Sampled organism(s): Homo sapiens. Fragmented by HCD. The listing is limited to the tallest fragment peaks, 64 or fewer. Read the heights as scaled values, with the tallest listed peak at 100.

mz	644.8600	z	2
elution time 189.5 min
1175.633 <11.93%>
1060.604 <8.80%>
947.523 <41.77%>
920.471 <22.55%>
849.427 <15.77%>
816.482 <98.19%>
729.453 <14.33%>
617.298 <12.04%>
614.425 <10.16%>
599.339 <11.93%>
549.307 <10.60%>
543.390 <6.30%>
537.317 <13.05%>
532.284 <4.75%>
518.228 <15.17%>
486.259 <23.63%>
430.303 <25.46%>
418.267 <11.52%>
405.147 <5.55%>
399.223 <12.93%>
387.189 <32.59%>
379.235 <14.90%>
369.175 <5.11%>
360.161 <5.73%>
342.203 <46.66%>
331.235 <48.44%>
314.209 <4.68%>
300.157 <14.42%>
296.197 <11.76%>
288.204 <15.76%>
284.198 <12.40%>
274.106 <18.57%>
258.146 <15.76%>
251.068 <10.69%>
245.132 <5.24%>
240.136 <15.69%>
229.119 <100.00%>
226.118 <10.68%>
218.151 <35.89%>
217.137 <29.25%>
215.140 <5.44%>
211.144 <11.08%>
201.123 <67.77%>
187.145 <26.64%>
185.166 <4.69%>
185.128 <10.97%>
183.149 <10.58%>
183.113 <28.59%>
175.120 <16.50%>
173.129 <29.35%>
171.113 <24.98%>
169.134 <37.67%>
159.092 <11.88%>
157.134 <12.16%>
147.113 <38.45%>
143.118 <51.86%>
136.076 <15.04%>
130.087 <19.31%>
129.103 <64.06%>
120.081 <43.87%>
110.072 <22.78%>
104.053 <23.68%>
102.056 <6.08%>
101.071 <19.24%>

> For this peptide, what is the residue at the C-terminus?
Lysine, K.

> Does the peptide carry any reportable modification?
Modifications to report: none.

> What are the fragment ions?
104.053: imm(M); 129.103: y1-H2O; 130.087: y1-NH3; 147.113: y1; 157.134: internal AL-CO; 185.128: internal AL; 201.123: a2; 217.137: internal LM-CO; 218.151: y2; 229.119: b2; 245.132: internal LM; 274.106: internal SDA; 284.198: internal ALV; 300.157: internal DAL; 314.209: a3; 331.235: y3; 342.203: b3; 360.161: internal DLM; 387.189: internal SDAL; 399.223: internal DALV; 405.147: internal MSDA; 430.303: y4; 543.390: y5; 614.425: y6; 729.453: y7; 816.482: y8; 947.523: y9; 1060.604: y10; 1175.633: y11

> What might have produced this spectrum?
LDLMSDALVLAK
Posterior probability: 0.90

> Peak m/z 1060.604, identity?
The identity of the m/z 1060.604 peak is y10: the last 10 residues (LMSDALVLAK), charge 1+.

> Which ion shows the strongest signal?
m/z 229.119, ion b2, the first 2 residues (LD), charge 1+.

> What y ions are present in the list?
y1, y2, y3, y4, y5, y6, y7, y8, y9, y10 and y11.